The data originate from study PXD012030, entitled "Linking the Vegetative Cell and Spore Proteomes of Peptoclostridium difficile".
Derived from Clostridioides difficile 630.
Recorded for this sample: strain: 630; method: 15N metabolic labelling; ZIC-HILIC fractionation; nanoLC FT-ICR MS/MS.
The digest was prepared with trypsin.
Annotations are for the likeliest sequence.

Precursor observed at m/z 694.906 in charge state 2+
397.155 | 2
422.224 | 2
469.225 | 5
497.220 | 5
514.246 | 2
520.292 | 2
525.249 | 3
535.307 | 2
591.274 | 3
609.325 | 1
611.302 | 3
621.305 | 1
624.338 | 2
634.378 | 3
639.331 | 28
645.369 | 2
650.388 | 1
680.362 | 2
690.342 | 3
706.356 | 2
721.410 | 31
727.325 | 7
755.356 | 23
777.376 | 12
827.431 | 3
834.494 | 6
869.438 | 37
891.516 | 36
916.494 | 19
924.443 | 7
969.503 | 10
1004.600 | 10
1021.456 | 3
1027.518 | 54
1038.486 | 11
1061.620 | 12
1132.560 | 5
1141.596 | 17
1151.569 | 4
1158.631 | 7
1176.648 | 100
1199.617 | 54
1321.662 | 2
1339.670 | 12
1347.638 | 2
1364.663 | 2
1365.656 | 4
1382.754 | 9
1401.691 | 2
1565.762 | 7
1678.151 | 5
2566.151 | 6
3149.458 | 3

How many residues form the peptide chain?
14 residues.

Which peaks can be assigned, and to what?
{"y4": 422.224, "y5": 535.307, "y6": 634.378, "y13^2": 645.369, "b7-H2O": 650.388, "y7": 721.410, "y8": 834.494, "y9": 891.516, "y10": 1004.600, "y11": 1061.620, "y12-H2O": 1158.631, "y12": 1176.648}

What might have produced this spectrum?
VLN[+0.9840]GLGISVISTSK
Reliability: almost certain